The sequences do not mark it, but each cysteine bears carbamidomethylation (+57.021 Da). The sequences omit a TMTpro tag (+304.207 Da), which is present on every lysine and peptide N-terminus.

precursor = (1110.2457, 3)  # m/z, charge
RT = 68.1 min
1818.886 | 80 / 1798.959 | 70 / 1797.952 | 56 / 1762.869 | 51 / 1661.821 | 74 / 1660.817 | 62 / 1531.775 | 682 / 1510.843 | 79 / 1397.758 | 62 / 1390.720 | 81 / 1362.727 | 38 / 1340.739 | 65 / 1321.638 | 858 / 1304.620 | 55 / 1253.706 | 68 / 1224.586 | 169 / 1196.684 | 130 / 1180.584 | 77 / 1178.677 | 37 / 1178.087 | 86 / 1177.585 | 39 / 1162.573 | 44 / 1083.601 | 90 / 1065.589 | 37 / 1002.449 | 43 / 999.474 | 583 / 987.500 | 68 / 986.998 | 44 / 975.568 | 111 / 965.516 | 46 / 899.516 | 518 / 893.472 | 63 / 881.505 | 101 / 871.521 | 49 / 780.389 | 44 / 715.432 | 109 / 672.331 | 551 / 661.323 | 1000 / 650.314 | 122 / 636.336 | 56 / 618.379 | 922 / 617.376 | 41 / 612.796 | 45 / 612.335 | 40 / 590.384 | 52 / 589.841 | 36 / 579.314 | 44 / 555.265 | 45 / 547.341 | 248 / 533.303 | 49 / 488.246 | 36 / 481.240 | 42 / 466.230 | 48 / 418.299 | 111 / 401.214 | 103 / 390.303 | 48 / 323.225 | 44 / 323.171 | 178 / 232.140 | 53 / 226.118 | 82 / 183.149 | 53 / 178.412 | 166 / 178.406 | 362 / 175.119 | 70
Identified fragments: y1 = 175.119, y3 = 401.214, y4 = 488.246, y6 = 672.331, y9 = 999.474, y11 = 1224.586, y11²⁺ = 612.796, y12 = 1321.638, y12²⁺ = 661.323, y14 = 1531.775, y15 = 1660.817, y17 = 1818.886, b1 = 418.299, b2 = 547.341, b3 = 618.379, b4 = 715.432, b6 = 899.516, b8 = 1083.601, b9 = 1196.684, b10 = 1253.706, b11 = 1340.739, b12 = 1397.758, b13 = 1510.843, b16 = 1797.952, y10-H2O²⁺ = 555.265, y12-NH3 = 1304.620, b6-H2O = 881.505, b8-H2O = 1065.589, b9-H2O = 1178.677, a1 = 390.303, a3 = 590.384, a6 = 871.521, int. PQ = 226.118, int. PPQ = 323.171, int. PPSPS = 466.230, int. PPSPSL = 579.314, int. PPQPTE = 650.314, y15 isotope = 1661.821, b16 isotope = 1798.959
Plausible peptides:
- LEAPPSPSLGSGLGTEPLPPQPTEPSSPER	99%
Error: -0.2 ppm
Share of listed intensity explained: 81%
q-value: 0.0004
Source protein: Capping protein, Arp2/3 and myosin-I linker protein 2 (CARMIL2, Q6F5E8)
Residues: 1390-1419
Species: Homo sapiens
Residues whose order the peaks leave open: P5-S6, P7-S8, G14-T15, P17-L18, P20-Q21, P22-E24, P25-S26, P28-E29

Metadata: Species: Homo sapiens. Sample details: strain: HCT116; material: cell lysate; extract: soluble fraction after 48-58 °C heat gradient; multiplexed treatments: water control, O-acetyl-ADP-ribose, ADP-ribose, nicotinamide, NAD, AMP (1 mM each). The peptides come from proteins digested with trypsin. Setup: Orbitrap Fusion Lumos, HCD.